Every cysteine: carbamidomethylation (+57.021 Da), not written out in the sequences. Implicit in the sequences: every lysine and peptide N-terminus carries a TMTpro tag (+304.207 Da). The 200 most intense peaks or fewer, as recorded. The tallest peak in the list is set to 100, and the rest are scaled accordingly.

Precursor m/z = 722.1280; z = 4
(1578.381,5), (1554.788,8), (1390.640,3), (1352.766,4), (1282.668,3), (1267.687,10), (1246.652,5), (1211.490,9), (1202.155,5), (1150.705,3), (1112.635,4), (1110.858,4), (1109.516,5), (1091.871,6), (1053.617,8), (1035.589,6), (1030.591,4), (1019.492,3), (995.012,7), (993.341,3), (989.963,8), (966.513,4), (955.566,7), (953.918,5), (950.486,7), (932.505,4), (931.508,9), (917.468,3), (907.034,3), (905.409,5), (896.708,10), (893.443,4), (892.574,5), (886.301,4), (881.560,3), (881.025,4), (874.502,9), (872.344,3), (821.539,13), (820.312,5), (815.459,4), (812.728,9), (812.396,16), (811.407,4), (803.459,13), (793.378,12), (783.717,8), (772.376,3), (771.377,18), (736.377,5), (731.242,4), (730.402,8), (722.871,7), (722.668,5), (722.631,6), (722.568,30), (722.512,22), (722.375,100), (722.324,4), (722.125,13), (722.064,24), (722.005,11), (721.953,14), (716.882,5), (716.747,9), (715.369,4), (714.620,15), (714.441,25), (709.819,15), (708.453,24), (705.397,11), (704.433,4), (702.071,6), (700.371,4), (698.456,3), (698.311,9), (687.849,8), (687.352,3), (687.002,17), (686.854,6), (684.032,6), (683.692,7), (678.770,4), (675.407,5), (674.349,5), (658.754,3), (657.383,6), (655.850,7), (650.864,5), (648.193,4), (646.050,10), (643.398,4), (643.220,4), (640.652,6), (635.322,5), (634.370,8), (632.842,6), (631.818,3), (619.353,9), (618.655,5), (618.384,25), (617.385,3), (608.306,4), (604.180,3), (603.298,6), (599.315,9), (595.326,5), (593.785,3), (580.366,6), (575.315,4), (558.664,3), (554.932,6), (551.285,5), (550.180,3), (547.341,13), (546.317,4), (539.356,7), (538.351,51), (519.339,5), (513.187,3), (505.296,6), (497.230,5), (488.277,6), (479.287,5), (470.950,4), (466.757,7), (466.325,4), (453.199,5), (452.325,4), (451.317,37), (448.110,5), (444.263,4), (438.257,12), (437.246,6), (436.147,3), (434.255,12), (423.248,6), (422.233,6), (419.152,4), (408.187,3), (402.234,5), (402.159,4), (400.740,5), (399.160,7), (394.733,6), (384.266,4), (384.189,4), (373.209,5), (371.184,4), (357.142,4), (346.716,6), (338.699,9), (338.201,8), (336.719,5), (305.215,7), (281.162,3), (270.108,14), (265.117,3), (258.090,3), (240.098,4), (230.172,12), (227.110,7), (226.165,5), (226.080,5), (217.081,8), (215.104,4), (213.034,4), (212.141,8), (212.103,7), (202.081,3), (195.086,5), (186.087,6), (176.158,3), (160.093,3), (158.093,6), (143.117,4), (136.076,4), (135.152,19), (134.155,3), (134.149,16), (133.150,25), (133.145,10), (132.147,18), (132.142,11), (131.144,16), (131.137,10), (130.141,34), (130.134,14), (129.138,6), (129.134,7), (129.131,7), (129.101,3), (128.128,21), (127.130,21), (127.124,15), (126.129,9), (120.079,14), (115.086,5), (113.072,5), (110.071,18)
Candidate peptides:
1) EALGQAGVSETDNSSQDALGLSK | 0.99
Elemental formula: C108[13C]14H203N29[15N]4O46
Calculated monoisotopic mass: 2884.4911 Da
Mass error: -2.8 ppm
Intensity explained: 32%
Cleavages seen: 14 of 22
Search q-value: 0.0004
From protein: Liprin-alpha-1 (PPFIA1, Q13136)
Order not fixed by the main ion series: S9-E10, T11-D17, G20-L21
Fragment matches: 126.129 [reporter]; 127.124 [reporter]; 127.130 [reporter]; 128.128 [reporter]; 129.131 [reporter]; 129.134 [reporter]; 129.138 [reporter]; 130.134 [reporter]; 130.141 [reporter]; 131.137 [reporter]; 131.144 [reporter]; 132.142 [reporter]; 132.147 [reporter]; 133.145 [reporter]; 133.150 [reporter]; 134.149 [reporter]; 134.155 [reporter]; 135.152 [reporter]; 226.165 [y1++]; 305.215 [intact tag]; 402.159 [internal SQDA]; 434.255 [b1]; 451.317 [y1]; 452.325 [y1 13C]; 505.296 [b2]; 538.351 [y2]; 539.356 [y2 13C]; 618.384 [b3]; 657.383 [b4-H2O]; 675.407 [b4]; 708.453 [y4]; 722.125 [prec++++]; 803.459 [b5]; 811.407 [y13-H2O++]; 821.539 [y5]; 874.502 [b6]; 892.574 [y6]; 931.508 [b7]; 932.505 [b7 13C]; 1030.591 [b8]; 1246.652 [b10]

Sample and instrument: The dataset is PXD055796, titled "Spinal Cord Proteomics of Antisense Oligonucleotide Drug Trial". The origin of the sample is Homo sapiens. Conditions of this sample: run type: fraction series; material: spinal cord tissue; extract: high-pH reversed-phase peptide fraction; fraction: 62. The sample was digested using trypsin. Tandem mass spectra were obtained on Orbitrap Astral by means of HCD fragmentation.